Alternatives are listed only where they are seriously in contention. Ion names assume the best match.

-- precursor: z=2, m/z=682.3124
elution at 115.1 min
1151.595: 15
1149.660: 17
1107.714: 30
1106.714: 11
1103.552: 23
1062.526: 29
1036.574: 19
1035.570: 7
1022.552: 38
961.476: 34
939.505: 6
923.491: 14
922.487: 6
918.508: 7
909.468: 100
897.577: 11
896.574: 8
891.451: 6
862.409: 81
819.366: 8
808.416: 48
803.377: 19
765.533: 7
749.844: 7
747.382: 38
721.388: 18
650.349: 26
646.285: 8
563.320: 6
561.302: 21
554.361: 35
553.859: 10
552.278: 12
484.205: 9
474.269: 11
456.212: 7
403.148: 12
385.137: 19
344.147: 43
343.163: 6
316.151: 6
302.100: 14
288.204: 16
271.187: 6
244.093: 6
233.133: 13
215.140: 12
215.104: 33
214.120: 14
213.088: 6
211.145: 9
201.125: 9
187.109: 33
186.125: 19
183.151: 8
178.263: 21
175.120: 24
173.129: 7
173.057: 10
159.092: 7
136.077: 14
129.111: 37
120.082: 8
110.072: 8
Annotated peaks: 159.092 = immonium W | 173.057 = b2 | 175.120 = y1 | 288.204 = y2 | 302.100 = b3 | 316.151 = TVD internal | 385.137 = b4-H2O | 403.148 = b4 | 474.269 = y4 | 484.205 = b5-H2O | 561.302 = y5 | 747.382 = y6 | 862.409 = y7 | 961.476 = y8 | 1062.526 = y9
First choice: DGETVDWSGELR
P(correct): 0.99
Formula: C57H86N16O23 | Calculated mass: 1362.6052 Da | Precursor error: +3.7 ppm | Matched intensity: 28% | Bond coverage: 9 of 11 | Species: Rhizobium etli | Residues whose order the peaks leave open: D1-G2, G9-E10

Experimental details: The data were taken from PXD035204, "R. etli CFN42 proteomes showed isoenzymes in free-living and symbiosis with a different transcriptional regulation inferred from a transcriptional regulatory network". Species: Rhizobium etli CFN 42. Recorded for this sample: strain: CFN42; material: bacteroids from root nodules; setting: symbiosis with Phaseolus vulgaris; time: 18 days post-inoculation. The peptides result from digestion with trypsin. MS instrument: LTQ | fragmentation: HCD.